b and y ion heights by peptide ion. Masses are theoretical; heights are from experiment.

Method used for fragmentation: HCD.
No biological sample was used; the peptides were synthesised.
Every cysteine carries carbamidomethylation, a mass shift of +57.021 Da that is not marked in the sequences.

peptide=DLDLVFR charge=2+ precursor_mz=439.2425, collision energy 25
175.119 4 y1
229.118 24 b2
267.674 1 y4 2+
322.187 11 y2
344.145 19 b3
381.729 1 y6 2+
421.256 23 y3
457.229 2 b4
534.340 27 y4
556.298 1 b5
649.367 100 y5

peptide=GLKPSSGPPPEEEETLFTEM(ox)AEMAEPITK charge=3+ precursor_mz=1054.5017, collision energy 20
147.113 11 y1
248.160 20 y2
299.208 7 b3
458.297 100 y4
587.340 28 y5
627.346 7 b7
633.291 8 y11 2+
658.377 29 y6
768.365 7 b15 2+
789.417 23 y7
898.441 17 b17 2+
918.460 24 y8
948.965 8 b18 2+
989.497 30 y9
1013.486 7 b19 2+
1122.500 7 y19 2+
1122.522 7 b21 2+
1136.533 18 y10
1265.575 17 y11
1296.590 8 y23 2+
1352.604 8 b25 2+
1366.623 18 y12
1513.691 10 y13
1648.807 7 b16

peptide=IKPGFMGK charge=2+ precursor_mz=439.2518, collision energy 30
147.113 5 y1
204.134 5 y2
242.186 9 b2
318.662 12 y6 2+
335.175 11 y3
339.239 1 b3
382.710 6 y7 2+
482.243 5 y4
539.265 9 y5
636.317 100 y6
764.412 3 y7

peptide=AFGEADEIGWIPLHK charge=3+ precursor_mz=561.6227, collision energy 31
147.113 12 y1
219.113 24 b2
247.658 3 y4 2+
276.134 6 b3
284.172 19 y2
304.200 2 y5 2+
397.256 3 y3
405.177 3 b4
425.750 5 y7 2+
476.214 2 b5
482.292 3 y8 2+
494.309 100 y4
604.327 4 y10 2+
607.393 20 y5
639.846 9 y11 2+
720.284 6 b7
732.878 22 y13 2+
793.472 13 y6
806.412 4 y14 2+
850.493 62 y7
890.389 3 b9
963.577 12 y8
1092.620 3 y9
1207.647 4 y10
1278.684 4 y11

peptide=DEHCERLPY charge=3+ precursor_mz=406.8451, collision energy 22
182.081 78 y1
279.134 15 y2
392.218 3 y3
414.159 33 b6 2+
470.701 100 b7 2+
487.729 5 y7 2+
519.227 24 b8 2+
552.251 3 y8 2+
940.394 3 b7

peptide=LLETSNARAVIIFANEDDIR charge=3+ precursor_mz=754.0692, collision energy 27
175.119 5 y1
227.175 47 b2
288.203 31 y2
356.218 8 b3
443.243 5 b8 2+
478.762 14 b9 2+
490.228 11 y8 2+
518.257 9 y4
528.296 30 b10 2+
544.298 6 b5
584.838 24 b11 2+
641.380 14 b12 2+
647.299 11 y5
658.341 5 b6
761.342 45 y6
832.380 63 y7
858.955 8 y15 2+
902.471 17 y16 2+
952.995 36 y17 2+
979.448 69 y8
1017.516 100 y18 2+
1055.584 38 b10
1074.058 13 y19 2+
1092.532 20 y9
1168.668 37 b11
1205.616 7 y10
1281.753 18 b12

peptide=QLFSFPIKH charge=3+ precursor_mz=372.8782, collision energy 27
156.077 82 y1
242.150 4 b2
247.658 52 y4 2+
284.172 25 y2
321.192 12 y5 2+
364.708 15 y6 2+
389.218 2 b3
397.256 13 y3
438.242 25 y7 2+
476.250 3 b4
481.279 2 b8 2+
494.309 100 y4
494.784 2 y8 2+
641.377 16 y5
728.409 18 y6